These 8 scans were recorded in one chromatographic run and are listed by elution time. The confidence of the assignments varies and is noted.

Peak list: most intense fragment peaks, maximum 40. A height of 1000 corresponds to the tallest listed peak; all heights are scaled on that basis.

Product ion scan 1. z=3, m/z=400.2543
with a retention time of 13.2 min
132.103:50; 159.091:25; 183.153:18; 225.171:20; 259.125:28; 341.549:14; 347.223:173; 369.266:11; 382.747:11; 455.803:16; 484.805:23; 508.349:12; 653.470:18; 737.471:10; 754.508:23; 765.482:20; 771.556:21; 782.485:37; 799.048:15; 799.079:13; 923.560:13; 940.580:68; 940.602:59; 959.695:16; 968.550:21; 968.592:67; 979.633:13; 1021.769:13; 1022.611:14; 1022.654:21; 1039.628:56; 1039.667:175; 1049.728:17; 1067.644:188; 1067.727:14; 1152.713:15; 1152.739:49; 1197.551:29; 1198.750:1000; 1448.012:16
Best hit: RIVRKEWVL
Probability correct: 0.95
Fragment assignments: 1198.750 = precursor | 1067.644 = b8 | 1039.667 = a8 | 968.592 = b7 | 940.602 = a7 | 132.103 = y1 | 782.485 = b6 | 159.091 = imm(W) | 754.508 = a6 | 484.805 = b7++ | 765.482 = b6-NH3 | 653.470 = b5 | 508.349 = b4-NH3 | 369.266 = b3 | 382.747 = b6-H2O++

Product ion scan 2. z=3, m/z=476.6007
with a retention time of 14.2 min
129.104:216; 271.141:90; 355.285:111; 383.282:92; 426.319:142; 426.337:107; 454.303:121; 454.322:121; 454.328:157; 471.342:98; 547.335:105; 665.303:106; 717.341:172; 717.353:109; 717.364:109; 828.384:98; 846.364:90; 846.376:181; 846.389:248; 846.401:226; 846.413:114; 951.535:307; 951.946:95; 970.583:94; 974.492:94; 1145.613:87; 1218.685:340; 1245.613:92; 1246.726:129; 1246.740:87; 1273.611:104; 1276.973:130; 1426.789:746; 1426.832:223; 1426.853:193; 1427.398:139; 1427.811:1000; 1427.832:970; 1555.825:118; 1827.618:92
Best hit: RLLAKECRLYY
Probability correct: 0.90
Fragment assignments: 1427.811 = precursor | 846.376 = y6 | 717.341 = y5 | 426.319 = a4 | 1246.726 = b10 | 454.322 = b4 | 355.285 = a3 | 828.384 = y6-H2O | 974.492 = y7 | 970.583 = b8 | 383.282 = b3

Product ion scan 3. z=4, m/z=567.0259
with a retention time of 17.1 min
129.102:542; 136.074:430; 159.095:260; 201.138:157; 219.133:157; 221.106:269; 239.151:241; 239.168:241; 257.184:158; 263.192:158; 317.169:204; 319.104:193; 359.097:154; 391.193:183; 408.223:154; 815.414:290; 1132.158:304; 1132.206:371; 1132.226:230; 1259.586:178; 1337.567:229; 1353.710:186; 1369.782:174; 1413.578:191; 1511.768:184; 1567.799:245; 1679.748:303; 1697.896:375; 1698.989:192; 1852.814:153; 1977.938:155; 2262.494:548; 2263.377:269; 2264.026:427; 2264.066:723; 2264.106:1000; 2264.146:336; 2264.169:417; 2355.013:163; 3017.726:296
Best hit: not identified

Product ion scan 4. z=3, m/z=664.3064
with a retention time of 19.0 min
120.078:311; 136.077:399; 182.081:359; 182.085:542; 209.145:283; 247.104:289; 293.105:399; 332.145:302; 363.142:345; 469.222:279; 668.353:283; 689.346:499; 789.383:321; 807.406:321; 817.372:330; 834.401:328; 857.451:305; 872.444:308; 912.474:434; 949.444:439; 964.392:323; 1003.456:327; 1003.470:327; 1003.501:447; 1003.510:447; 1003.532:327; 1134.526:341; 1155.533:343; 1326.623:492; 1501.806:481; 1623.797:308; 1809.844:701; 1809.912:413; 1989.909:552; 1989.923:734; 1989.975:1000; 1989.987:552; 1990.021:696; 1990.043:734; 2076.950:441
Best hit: HPDPEIQSVKDETFGEY
Probability correct: 0.80
Fragment assignments: 1809.844 = b16 | 689.346 = b6 | 136.077 = imm(Y) | 293.105 = y2-H2O | 182.081 = y1 | 817.372 = b7 | 1003.470 = b9 | 789.383 = a7 | 120.078 = imm(F) | 1623.797 = b14 | 332.145 = b3-H2O

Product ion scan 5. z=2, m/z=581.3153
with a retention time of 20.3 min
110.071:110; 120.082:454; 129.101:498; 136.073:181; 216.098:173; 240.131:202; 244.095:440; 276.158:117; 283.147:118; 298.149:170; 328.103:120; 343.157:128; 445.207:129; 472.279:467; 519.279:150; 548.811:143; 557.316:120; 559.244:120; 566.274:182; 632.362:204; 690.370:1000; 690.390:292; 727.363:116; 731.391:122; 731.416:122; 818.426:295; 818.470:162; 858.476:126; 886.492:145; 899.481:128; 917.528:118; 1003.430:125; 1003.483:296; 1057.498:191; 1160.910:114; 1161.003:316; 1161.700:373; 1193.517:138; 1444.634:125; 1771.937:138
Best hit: FRGTLDPVEK
Probability correct: 0.35
Alternative assignments: KFGTGGAAVPEK [0.20]
Fragment assignments for the first candidate: 690.370 = b6 | 129.101 = y1-H2O | 472.279 = y4 | 120.082 = imm(F) | 886.492 = b8 | 858.476 = y8 | 557.316 = b5-H2O | 276.158 = y2

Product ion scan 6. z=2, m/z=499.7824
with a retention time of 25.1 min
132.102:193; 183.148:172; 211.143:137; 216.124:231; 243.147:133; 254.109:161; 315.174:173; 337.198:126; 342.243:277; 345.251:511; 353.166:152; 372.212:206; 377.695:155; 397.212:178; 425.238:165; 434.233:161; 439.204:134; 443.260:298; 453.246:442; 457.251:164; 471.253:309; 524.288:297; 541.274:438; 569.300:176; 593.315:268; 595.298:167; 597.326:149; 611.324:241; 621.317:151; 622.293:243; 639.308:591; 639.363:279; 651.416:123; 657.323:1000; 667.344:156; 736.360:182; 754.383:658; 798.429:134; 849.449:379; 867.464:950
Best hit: TVNGVADPII
Probability correct: 0.95
Fragment assignments: 657.323 = b7 | 867.464 = b9 | 754.383 = b8 | 639.308 = b7-H2O | 453.246 = b5-H2O | 849.449 = b9-H2O | 471.253 = b5 | 443.260 = a5 | 524.288 = b6-H2O | 342.243 = y3 | 132.102 = y1 | 736.360 = b8-H2O | 397.212 = int. ADPI | 315.174 = b3 | 183.148 = int. PI-CO | 457.251 = y4 | 211.143 = int. PI | 798.429 = y8

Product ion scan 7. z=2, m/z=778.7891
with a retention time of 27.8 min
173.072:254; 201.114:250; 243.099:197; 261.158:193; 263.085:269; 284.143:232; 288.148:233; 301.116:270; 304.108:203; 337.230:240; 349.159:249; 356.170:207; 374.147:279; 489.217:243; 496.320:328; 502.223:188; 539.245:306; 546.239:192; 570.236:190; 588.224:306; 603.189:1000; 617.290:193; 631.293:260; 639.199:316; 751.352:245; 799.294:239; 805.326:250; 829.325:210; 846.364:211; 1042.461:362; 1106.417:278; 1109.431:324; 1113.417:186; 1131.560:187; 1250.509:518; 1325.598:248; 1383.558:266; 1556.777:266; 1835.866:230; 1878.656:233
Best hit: EMMNDAIDDAMGDE
Probability correct: 0.60
Fragment assignments: 603.189 = b5-H2O | 1106.417 = b10 | 263.085 = y2 | 805.326 = b7

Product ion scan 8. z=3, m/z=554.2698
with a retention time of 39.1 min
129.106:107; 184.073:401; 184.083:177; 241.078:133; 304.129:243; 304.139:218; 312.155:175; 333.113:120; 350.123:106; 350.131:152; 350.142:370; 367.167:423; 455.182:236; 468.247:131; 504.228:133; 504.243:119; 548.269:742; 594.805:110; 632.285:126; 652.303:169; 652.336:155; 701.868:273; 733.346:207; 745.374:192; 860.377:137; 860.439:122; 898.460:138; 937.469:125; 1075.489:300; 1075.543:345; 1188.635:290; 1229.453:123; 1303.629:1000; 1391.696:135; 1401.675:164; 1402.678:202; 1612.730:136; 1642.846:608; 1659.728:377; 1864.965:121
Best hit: EEVDVLLQRCEGGVD
Probability correct: 0.35
Fragment assignments: 1303.629 = y12 | 548.269 = precursor-H2O+++ | 1188.635 = y11 | 701.868 = y13++ | 455.182 = b4-H2O | 1402.678 = y13 | 652.303 = y12++ | 241.078 = b2-H2O | 594.805 = y11++

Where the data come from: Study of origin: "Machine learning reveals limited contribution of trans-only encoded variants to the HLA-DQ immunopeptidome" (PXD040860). Organism of origin: Homo sapiens. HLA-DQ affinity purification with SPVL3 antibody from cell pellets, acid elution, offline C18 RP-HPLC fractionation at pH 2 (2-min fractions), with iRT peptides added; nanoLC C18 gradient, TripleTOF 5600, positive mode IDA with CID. Which protease was used? None; the peptides were measured undigested. Tandem mass spectra were obtained on TripleTOF 5600.